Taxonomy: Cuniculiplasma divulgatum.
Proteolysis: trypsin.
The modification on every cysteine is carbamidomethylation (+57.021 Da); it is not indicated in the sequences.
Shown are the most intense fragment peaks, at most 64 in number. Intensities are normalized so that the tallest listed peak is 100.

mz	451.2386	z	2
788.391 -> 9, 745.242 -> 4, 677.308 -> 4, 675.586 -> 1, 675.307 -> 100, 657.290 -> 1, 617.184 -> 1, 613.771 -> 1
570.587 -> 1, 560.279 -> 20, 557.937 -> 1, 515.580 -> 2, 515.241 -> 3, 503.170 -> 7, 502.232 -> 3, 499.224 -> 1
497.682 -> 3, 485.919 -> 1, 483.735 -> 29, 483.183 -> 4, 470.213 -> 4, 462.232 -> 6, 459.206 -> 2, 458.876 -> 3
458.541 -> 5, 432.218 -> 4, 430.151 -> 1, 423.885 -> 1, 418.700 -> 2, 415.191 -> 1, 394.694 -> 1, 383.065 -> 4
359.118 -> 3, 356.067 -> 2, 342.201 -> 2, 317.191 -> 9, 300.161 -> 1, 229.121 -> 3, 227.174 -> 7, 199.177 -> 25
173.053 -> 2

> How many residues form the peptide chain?
It contains 9 residues.

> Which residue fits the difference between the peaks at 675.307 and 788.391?
Taking the difference yields 113.084, in agreement with leucine or isoleucine (L/I), residue mass 113.084.

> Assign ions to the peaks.
- 317.191: y3
- 432.218: y4
- 560.279: y6
- 675.307: y7
- 788.391: y8
- 394.694: y8²⁺
- 227.174: b2
- 342.201: b3
- 300.161: y3-NH3
- 415.191: y4-NH3
- 657.290: y7-H2O
- 199.177: a2
- 173.053: DG internal
- 359.118: DGAD internal

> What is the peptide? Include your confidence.
LIDGADAAR
Assignment confidence: almost certain
Could also be: n/a

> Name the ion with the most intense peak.
m/z 675.307 is identified as y7, representing the last 7 residues (DGADAAR), charge 1+.

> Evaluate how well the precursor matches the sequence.
m/z calculated: 451.2405. Resulting error: -4.3 ppm.